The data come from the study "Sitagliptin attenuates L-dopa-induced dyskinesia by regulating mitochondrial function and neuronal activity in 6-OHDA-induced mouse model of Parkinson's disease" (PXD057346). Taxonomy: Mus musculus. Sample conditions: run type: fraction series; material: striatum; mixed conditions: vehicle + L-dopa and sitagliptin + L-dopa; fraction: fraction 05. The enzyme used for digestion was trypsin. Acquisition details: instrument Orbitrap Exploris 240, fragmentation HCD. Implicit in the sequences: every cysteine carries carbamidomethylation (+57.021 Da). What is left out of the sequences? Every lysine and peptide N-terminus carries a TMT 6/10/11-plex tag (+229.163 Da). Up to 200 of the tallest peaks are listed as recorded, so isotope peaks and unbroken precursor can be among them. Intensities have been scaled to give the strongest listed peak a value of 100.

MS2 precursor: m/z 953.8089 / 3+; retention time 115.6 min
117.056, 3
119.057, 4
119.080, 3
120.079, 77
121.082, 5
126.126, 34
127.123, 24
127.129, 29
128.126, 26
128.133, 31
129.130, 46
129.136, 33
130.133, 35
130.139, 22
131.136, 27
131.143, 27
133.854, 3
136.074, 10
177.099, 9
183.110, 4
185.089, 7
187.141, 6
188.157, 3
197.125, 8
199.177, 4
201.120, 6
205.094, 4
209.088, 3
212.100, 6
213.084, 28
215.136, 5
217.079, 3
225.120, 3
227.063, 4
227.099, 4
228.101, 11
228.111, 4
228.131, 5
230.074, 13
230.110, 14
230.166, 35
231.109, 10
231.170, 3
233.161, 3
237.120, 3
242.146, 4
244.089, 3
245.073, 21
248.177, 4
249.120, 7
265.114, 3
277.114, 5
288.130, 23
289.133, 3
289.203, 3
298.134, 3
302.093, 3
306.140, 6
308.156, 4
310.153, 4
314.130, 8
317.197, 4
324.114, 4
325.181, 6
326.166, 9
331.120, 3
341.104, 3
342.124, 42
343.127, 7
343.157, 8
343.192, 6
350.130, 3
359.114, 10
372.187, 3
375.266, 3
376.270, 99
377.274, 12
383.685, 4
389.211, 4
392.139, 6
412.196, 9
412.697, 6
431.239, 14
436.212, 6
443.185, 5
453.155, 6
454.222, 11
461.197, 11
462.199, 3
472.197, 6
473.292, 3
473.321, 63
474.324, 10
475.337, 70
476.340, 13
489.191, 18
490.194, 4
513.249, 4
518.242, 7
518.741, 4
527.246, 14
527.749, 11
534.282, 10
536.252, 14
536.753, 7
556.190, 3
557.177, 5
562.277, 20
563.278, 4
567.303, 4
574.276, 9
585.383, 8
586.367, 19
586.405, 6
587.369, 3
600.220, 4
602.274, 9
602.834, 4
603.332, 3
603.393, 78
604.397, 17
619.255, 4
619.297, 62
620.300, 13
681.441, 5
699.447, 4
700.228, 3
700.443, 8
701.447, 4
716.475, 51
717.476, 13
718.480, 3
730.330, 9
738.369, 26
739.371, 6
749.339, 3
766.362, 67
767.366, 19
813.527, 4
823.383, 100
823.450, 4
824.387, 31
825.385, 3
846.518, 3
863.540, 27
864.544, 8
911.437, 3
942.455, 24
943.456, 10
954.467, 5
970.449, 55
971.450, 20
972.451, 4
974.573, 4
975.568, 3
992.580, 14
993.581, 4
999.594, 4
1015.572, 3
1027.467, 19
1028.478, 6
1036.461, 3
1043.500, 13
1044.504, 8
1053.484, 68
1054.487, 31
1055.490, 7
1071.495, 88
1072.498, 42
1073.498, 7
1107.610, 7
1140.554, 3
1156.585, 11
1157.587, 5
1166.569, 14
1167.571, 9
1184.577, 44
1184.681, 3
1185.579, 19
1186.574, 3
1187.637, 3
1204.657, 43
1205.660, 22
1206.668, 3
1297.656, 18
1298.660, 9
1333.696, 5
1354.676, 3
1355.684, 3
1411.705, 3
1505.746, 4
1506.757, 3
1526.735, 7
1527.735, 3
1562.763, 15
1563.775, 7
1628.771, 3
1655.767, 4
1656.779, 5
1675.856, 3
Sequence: SNMGFGFTIIGGDEPDEFLQVK (confidence 0.99)
Modifications: only the fixed ones
Calculated monoisotopic mass: 2858.4566 Da
Precursor neutral mass: 2858.405 Da
Interpreted peaks: 120.079 [immonium F] | 121.082 [immonium F+i] | 126.126 [reporter ion] | 127.123 [reporter ion] | 127.129 [reporter ion] | 128.126 [reporter ion] | 128.133 [reporter ion] | 129.130 [reporter ion] | 129.136 [reporter ion] | 130.133 [reporter ion] | 130.139 [reporter ion] | 131.136 [reporter ion] | 131.143 [reporter ion] | 177.099 [internal-GF-CO] | 185.089 [internal-PD-CO] | 187.141 [internal-TI-CO] | 197.125 [internal-TI-H2O] | 205.094 [internal-GF] | 209.088 [internal-EP-H2O] | 213.084 [internal-PD] | 215.136 [internal-TI] | 217.079 [internal-DE-CO] | 227.063 [internal-DE-H2O] | 227.099 [internal-EP] | 228.131 [internal-QV] | 230.074 [internal-GGD] | 230.166 [cleaved tag] | 231.109 [internal-FT-H2O] | 231.170 [cleaved tag+i] | 242.146 [internal-LQ] | 245.073 [internal-DE] | 249.120 [internal-FT] | 277.114 [internal-EF] | 288.130 [internal-GFT-H2O] | 289.133 [internal-GFT-H2O+i] | 289.203 [a(1)] | 302.093 [internal-GDE] | 306.140 [internal-GFT] | 317.197 [b(1)] | 324.114 [internal-DEP-H2O] | 342.124 [internal-DEP] | 343.127 [internal-DEP+i] | 343.157 [internal-IGGD] | 359.114 [internal-GGDE] | 376.270 [y(1)] | 377.274 [y(1)+i] | 389.211 [internal-FLQ] | 392.139 [internal-DEF] | 431.239 [b(2)] | 475.337 [y(2)] | 476.340 [y(2)+i] | 489.191 [internal-PDEF] | 490.194 [internal-PDEF+i] | 534.282 [a(3)] | 562.277 [b(3)] | 563.278 [b(3)+i] | 585.383 [y(3)-H2O] | 586.367 [y(3)-NH3] | 587.369 [y(3)-NH3+i] | 602.274 [b(4)-NH3] | 602.834 [y(8)^2] | 603.332 [y(8)^2+i] | 603.393 [y(3)] | 604.397 [y(3)+i] | 619.297 [b(4)] | 620.300 [b(4)+i] | 699.447 [y(4)-NH3] | 716.475 [y(4)] | 717.476 [y(4)+i] | 718.480 [y(4)+2i] | 730.330 [internal-PDEFLQ] | 738.369 [a(5)] | 739.371 [a(5)+i] | 749.339 [b(5)-NH3] | 766.362 [b(5)] | 767.366 [b(5)+i] | 823.383 [b(6)] | 824.387 [b(6)+i] | 825.385 [b(6)+2i] | 846.518 [y(5)-NH3] | 863.540 [y(5)] | 864.544 [y(5)+i] | 942.455 [a(7)] | 943.456 [a(7)+i] | 970.449 [b(7)] | 971.450 [b(7)+i] | 972.451 [b(7)+2i] | 974.573 [y(6)-H2O] | 975.568 [y(6)-H2O+i] | 992.580 [y(6)] | 993.581 [y(6)+i] | 1043.500 [a(8)] | 1044.504 [a(8)+i] | 1053.484 [b(8)-H2O] | 1054.487 [b(8)-H2O+i] | 1055.490 [b(8)-H2O+2i] | 1071.495 [b(8)] | 1072.498 [b(8)+i] | 1073.498 [b(8)+2i] | 1107.610 [y(7)] | 1156.585 [a(9)] | 1157.587 [a(9)+i] | 1166.569 [b(9)-H2O] | 1167.571 [b(9)-H2O+i] | 1184.577 [b(9)] | 1185.579 [b(9)+i] | 1186.574 [b(9)+2i] | 1187.637 [y(8)-NH3] | 1204.657 [y(8)] | 1205.660 [y(8)+i] | 1206.668 [y(8)+2i] | 1297.656 [b(10)] | 1298.660 [b(10)+i] | 1333.696 [y(9)] | 1354.676 [b(11)] | 1355.684 [b(11)+i] | 1411.705 [b(12)] | 1505.746 [y(11)] | 1506.757 [y(11)+i] | 1526.735 [b(13)] | 1527.735 [b(13)+i] | 1562.763 [y(12)] | 1563.775 [y(12)+i] | 1655.767 [b(14)] | 1656.779 [b(14)+i] | 1675.856 [y(13)]